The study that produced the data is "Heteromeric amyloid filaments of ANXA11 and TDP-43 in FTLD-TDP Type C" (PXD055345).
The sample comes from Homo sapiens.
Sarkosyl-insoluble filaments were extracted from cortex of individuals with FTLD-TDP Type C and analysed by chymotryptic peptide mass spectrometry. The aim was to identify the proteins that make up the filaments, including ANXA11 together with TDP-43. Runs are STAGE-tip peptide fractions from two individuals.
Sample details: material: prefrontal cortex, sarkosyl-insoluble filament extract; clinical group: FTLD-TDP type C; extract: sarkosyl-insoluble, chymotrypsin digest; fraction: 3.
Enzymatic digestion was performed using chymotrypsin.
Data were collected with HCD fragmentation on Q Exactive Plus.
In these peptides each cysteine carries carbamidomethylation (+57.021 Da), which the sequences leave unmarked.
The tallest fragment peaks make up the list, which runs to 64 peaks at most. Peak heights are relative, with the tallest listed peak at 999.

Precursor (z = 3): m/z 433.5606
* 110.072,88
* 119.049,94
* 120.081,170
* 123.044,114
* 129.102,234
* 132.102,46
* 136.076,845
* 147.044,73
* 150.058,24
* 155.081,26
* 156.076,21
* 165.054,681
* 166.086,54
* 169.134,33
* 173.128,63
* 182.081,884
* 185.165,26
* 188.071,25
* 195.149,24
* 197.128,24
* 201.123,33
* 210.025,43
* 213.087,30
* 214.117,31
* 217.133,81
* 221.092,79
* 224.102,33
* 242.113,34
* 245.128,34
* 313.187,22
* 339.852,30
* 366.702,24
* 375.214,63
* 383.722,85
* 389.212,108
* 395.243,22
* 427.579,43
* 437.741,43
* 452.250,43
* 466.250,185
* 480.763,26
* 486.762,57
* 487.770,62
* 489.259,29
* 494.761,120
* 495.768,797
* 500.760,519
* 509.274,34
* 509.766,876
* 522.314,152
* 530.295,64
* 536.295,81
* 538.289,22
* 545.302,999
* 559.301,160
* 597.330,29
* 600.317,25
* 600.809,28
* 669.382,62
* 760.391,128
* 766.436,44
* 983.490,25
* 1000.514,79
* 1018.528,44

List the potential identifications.
GRRMLYPGSVY, 99%

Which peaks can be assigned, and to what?
182.081 = y1, 389.212 = b6^2, 437.741 = b7^2, 466.250 = b8^2, 1018.528 = b9, 509.766 = b9^2, 559.301 = b10^2, 597.330 = b5-NH3, 760.391 = b6-NH3, 1000.514 = b9-H2O, 500.760 = b9-H2O^2, 155.081 = internal PG, 224.102 = internal PGS-H2O, 242.113 = internal PGS, 136.076 = Imm-Y

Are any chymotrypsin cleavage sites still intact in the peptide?
The sequence shows 1: after L5.

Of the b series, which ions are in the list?
b6, b7, b8, b9 and b10.

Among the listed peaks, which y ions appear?
y1.

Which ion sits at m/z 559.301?
Ion: b10^2. m/z: 559.301. Corresponds to the first 10 residues (GRRMLYPGSV), charge 2+.